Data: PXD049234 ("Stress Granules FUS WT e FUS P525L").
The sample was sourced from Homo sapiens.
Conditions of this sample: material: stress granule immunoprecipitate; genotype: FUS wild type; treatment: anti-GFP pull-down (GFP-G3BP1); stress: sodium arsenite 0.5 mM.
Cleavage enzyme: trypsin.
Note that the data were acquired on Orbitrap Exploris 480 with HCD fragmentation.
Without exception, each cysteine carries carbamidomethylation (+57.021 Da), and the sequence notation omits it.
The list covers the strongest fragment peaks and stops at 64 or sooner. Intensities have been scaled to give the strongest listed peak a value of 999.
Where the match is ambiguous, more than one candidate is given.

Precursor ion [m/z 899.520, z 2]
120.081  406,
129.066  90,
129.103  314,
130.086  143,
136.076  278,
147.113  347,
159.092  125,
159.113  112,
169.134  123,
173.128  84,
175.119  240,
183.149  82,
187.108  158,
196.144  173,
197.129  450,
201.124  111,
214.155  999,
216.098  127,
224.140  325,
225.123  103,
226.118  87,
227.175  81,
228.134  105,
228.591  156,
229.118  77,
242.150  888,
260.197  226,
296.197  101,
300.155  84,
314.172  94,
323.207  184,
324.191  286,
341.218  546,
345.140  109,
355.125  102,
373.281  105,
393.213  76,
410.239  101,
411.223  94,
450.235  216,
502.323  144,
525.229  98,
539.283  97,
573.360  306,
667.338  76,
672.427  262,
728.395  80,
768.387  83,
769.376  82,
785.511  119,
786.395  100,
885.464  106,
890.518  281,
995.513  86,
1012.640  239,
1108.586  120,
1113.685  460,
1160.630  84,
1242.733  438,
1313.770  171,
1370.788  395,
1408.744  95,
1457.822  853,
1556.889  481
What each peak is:
ion	m/z
y1 +K	147.11
y2 +L	260.20
y3 +I	373.28
y4 +E	502.32
y5 +A	573.36
y6 +V	672.43
y7 +L	785.51
y9 +LN	1012.64
y10 +T	1113.69
y11 +E	1242.73
y12 +A	1313.77
y13 +G	1370.79
y14 +S	1457.82
y15 +V	1556.89
b2 +QL	242.15
b3 +V	341.22
b8	786.40
y1-18	129.10
y1-17	130.09
b2-18	224.14
b2-17	225.12
b3-18	323.21
b3-17	324.19
b4-18	410.24
b4-17	411.22
b6-17	539.28
b7-18	667.34
b8-18	768.39
b8-17	769.38
b10-18	995.51
b14-17	1408.74
a2	214.16
prec-18^2	890.52
int(GA)	129.07
int(VS-28)	159.11
int(VS)	187.11
int(SGA)	216.10
int(IL)	227.18
int(LN)	228.13
int(VAE)	300.16
int(AEI)	314.17
int(SGAE)	345.14
Peptide call: QLVSGAETLNLVAEILK (prob. 0.99)
PTMs: none
Chemical formula: C80H140N20O26
Share of listed intensity explained: 75%
From protein: Endosome-associated-trafficking regulator 1 (ENTR1, Q96C92)
Protein's organism: Homo sapiens
Measured neutral mass: 1797.025 Da
Residues the ladder does not order: Q1-L2, L9-N10